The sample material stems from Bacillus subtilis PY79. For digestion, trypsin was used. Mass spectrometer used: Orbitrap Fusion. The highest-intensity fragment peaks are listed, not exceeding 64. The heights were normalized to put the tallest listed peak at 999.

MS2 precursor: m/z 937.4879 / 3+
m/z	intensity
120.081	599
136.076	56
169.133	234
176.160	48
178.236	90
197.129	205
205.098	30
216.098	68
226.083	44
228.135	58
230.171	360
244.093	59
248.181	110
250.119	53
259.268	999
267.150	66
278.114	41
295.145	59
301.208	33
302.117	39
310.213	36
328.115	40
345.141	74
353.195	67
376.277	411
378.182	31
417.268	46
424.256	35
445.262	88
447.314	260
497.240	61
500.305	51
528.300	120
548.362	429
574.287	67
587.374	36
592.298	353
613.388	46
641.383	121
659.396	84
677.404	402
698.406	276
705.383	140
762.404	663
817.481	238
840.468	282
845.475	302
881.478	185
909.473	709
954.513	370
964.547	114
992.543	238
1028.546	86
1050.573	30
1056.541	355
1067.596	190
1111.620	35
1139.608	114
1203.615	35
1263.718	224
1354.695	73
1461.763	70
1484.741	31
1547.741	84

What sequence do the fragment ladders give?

The precursor has m/z 937.4879 and charge 3+, which gives a neutral mass of 2809.442 Da.

y ladder, starting at 19.018 for water plus a proton, read from the C-terminus:
y1 376.277: +357.259 = K(+229.16)
y2 447.314: +71.037 = A
y3 548.362: +101.048 = T
y4 677.404: +129.042 = E
y5 840.468: +163.064 = Y
y6 954.513: +114.045 = N
y7 1067.596: +113.083 = L/I
y9 1263.718: +196.122 = possibly P + V
Subtract the last y ion from the whole peptide (MH+): 1546.73 = residues not identified by this step

b series from the N-terminal end, starting value H+ (1.007):
b1 301.208: +300.201 = A with the terminal +229.16
b3 445.262: +144.054 = possibly G + S
b4 592.298: +147.036 = M(+15.99)
b5 705.383: +113.085 = L/I
b6 762.404: +57.021 = G
b7 909.473: +147.069 = F
b8 1056.541: +147.068 = F
b9 1203.615: +147.074 = F
b(n) 1547.741: +344.126 = residues not identified by this step

Reading, N- to C-terminus: (tmt)-A[gap 144.054]M(ox)LGFFF[gap 344.126][gap 196.122]LNYETAK(tmt) (unresolved stretches are given as masses). L = Leu or Ile.

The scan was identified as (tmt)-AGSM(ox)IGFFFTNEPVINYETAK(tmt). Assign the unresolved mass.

144.054 Da is GS, whose residues add up to 144.053.
344.126 Da is TNE, whose residues add up to 344.133.
196.122 Da is PV, whose residues add up to 196.121.
The peptide's calculated mass is 2809.440 Da.

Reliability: 99%
Fragment annotation: y1+ 376.277, y2+ 447.314, y3+ 548.362, y4+ 677.404, y5+ 840.468, y6+ 954.513, y7+ 1067.596, y9+ 1263.718, b1+ 301.208, b3+ 445.262, b4+ 592.298, b5+ 705.383, b6+ 762.404, b7+ 909.473, b8+ 1056.541, b9+ 1203.615, b12+ 1547.741, y4-H2O+ 659.396, y7-NH3+ 1050.573, b4-CH4SO+ 528.300, b4-H2O+ 574.287, b5-CH4SO+ 641.383, b6-CH4SO+ 698.406, b7-CH4SO+ 845.475, b8-CH4SO+ 992.543, b9-CH4SO+ 1139.608, b11-CH4SO+ 1354.695, a3+ 417.268, a7+ 881.478, a8+ 1028.546, internal PV-CO 169.133, internal PV 197.129, internal GF 205.098, internal TN 216.098, internal NE-H2O 226.083, internal IN 228.135, internal NE 244.093, internal NY-CO 250.119, internal FF-CO 267.150, internal NY 278.114, internal FF 295.145, internal PVI 310.213, internal TNE 345.141, internal PVIN 424.256, immonium F 120.081, immonium Y 136.076, tag ion 230.171